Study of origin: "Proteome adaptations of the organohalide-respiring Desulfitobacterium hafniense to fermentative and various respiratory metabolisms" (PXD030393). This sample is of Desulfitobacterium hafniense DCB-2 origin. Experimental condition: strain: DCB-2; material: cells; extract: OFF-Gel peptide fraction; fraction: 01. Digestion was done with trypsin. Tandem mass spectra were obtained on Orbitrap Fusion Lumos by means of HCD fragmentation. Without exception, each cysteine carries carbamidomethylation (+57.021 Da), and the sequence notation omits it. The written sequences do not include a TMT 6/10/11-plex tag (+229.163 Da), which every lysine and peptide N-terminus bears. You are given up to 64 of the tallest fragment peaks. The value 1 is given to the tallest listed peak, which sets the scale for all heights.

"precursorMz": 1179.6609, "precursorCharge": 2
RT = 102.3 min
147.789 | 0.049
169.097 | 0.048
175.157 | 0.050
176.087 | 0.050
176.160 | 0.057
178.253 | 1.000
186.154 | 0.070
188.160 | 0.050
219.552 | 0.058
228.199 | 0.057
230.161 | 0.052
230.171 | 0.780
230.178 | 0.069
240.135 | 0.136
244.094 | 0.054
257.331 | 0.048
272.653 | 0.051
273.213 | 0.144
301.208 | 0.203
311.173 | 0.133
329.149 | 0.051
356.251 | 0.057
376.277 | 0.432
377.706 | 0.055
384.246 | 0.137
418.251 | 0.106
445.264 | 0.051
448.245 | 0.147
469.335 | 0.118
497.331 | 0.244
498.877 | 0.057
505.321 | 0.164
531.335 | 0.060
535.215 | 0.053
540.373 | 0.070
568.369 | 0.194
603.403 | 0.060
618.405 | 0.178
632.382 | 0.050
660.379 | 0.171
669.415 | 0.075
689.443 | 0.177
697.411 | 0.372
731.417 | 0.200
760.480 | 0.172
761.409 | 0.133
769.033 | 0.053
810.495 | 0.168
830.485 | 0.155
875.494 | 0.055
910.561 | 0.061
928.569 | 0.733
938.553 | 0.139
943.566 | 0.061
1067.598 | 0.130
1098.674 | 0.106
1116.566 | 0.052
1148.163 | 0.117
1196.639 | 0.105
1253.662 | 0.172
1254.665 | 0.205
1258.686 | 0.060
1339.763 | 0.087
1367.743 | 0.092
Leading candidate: AM[Oxidation]LAELQEEGIPAAALEK (confidence 99%)
Modifications: oxidation on M2
Chemical formula: C98[13C]8H178N22[15N]2O33S
Precursor error: +6.5 ppm
Backbone bonds with an ion: 10 of 17
Source protein: Xanthine dehydrogenase (Dhaf_3138, B8G0A0)
Position in protein: 312-329
Taxon: Desulfitobacterium hafniense
Measured neutral mass: 2357.307 Da
Identified fragments: 230.171 is intact tag; 928.569 is y7; 376.277 is y1; 697.411 is b5-CH4SO; 497.331 is b3-CH4SO; 1254.665 is b10-CH4SO+i; 301.208 is b1; 568.369 is b4-CH4SO; 618.405 is y3; 689.443 is y4; 760.480 is y5; 1253.662 is b10-CH4SO; 810.495 is b6-CH4SO; 505.321 is y2; 448.245 is b2; 273.213 is a1; 938.553 is b7-CH4SO; 384.246 is b2-CH4SO; 240.135 is internal PAA; 311.173 is internal PAAA; 761.409 is b5; 1067.598 is b8-CH4SO; 1098.674 is y9; 1196.639 is b9-CH4SO; 910.561 is y7-H2O